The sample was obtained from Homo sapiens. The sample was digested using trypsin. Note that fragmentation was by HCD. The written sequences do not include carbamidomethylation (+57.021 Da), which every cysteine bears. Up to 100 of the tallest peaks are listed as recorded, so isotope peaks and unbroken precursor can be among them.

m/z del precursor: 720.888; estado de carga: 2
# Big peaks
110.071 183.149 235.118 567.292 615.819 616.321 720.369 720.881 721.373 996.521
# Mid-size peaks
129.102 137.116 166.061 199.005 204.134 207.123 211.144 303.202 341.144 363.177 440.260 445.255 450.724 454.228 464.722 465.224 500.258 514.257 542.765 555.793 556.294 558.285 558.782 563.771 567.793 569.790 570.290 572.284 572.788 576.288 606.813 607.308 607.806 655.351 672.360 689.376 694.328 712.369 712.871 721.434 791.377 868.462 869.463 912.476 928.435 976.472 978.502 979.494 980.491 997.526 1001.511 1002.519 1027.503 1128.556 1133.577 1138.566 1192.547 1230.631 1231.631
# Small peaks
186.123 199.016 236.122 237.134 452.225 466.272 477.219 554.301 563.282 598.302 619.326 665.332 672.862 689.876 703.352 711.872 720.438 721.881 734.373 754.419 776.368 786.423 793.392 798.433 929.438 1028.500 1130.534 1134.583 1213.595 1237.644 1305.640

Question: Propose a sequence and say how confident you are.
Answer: PLPHQNVTNHVGK, 0.99

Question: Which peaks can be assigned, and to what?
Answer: 110.071 imm(H); 129.102 y1-H2O; 183.149 a2; 186.123 y2-H2O; 204.134 y2; 207.123 internal-PH-CO; 211.144 b2; 235.118 internal-PH; 236.122 internal-PH isotope; 237.134 internal-HV; 303.202 y3; 363.177 internal-PHQ; 440.260 y4; 445.255 b4; 452.225 internal-VTNH; 477.219 internal-PHQN; 554.301 y5; 558.285 y10-H2O++; 558.782 y10-H2O++ isotope; 567.292 y10++; 567.793 y10++ isotope; 569.790 b10++; 570.290 b10++ isotope; 576.288 internal-PHQNV; 606.813 y11-H2O++; 607.308 y11-NH3++; 607.806 y11-NH3++ isotope; 615.819 y11++; 616.321 y11++ isotope; 619.326 b11++; 655.351 y6; 672.360 y12++; 672.862 y12++ isotope; 712.369 precursor-NH3++; 712.871 precursor-NH3++ isotope; 754.419 y7; 786.423 b7; 868.462 y8; 869.463 y8 isotope; 978.502 y9-H2O; 979.494 y9-NH3; 980.491 y9-NH3 isotope; 996.521 y9; 997.526 y9 isotope; 1001.511 b9; 1002.519 b9 isotope; 1133.577 y10; 1134.583 y10 isotope; 1138.566 b10; 1213.595 y11-NH3; 1230.631 y11; 1231.631 y11 isotope; 1237.644 b11